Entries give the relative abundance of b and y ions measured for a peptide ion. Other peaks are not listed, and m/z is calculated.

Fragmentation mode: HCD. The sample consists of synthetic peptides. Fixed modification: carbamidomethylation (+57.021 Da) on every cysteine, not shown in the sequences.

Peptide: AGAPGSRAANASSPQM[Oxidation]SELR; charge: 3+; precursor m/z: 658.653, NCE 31
#1 (129.066, 15.0) <b2>
#2 (175.119, 6.0) <y1>
#3 (200.103, 13.0) <b3>
#4 (288.203, 11.0) <y2>
#5 (354.177, 1.0) <b5>
#6 (390.189, 3.0) <y6²⁺>
#7 (417.246, 3.0) <y3>
#8 (427.217, 8.0) <b10²⁺>
#9 (438.716, 100.0) <y7²⁺>
#10 (441.209, 13.0) <b6>
#11 (462.736, 7.0) <b11²⁺>
#12 (482.232, 17.0) <y8²⁺>
#13 (504.278, 10.0) <y4>
#14 (506.252, 2.0) <b12²⁺>
#15 (597.310, 2.0) <b7>
#16 (651.313, 16.0) <y5>
#17 (668.347, 2.0) <b8>
#18 (739.385, 4.0) <b9>
#19 (767.376, 1.0) <y14²⁺>
#20 (779.372, 11.0) <y6>
#21 (810.892, 2.0) <y15²⁺>
#22 (839.402, 7.0) <y16²⁺>
#23 (853.427, 8.0) <b10>
#24 (876.424, 59.0) <y7>
#25 (887.929, 52.0) <y17²⁺>
#26 (923.447, 2.0) <y18²⁺>
#27 (924.465, 9.0) <b11>
#28 (951.958, 4.0) <y19²⁺>
#29 (963.456, 14.0) <y8>
#30 (1011.497, 7.0) <b12>
#31 (1050.488, 8.0) <y9>
#32 (1098.529, 19.0) <b13>

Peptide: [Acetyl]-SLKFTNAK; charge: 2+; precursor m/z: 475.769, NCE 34
#1 (147.113, 51.0) <y1>
#2 (218.150, 29.0) <y2>
#3 (243.134, 3.0) <b2>
#4 (332.193, 23.0) <y3>
#5 (354.706, 29.0) <y6²⁺>
#6 (371.229, 7.0) <b3>
#7 (411.248, 12.0) <y7²⁺>
#8 (433.241, 33.0) <y4>
#9 (518.297, 16.0) <b4>
#10 (580.309, 100.0) <y5>
#11 (619.345, 11.0) <b5>
#12 (708.404, 47.0) <y6>
#13 (733.388, 8.0) <b6>
#14 (804.425, 5.0) <b7>
#15 (821.488, 5.0) <y7>

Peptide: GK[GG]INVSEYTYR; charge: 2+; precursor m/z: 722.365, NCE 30
#1 (175.119, 6.0) <y1>
#2 (300.167, 33.0) <b2>
#3 (338.182, 4.0) <y2>
#4 (413.251, 27.0) <b3>
#5 (439.230, 9.0) <y3>
#6 (527.294, 6.0) <b4>
#7 (602.293, 13.0) <y4>
#8 (626.362, 14.0) <b5>
#9 (693.854, 9.0) <y10²⁺>
#10 (731.336, 11.0) <y5>
#11 (818.368, 80.0) <y6>
#12 (842.437, 1.0) <b7>
#13 (917.436, 32.0) <y7>
#14 (1005.500, 1.0) <b8>
#15 (1031.479, 100.0) <y8>
#16 (1144.563, 86.0) <y9>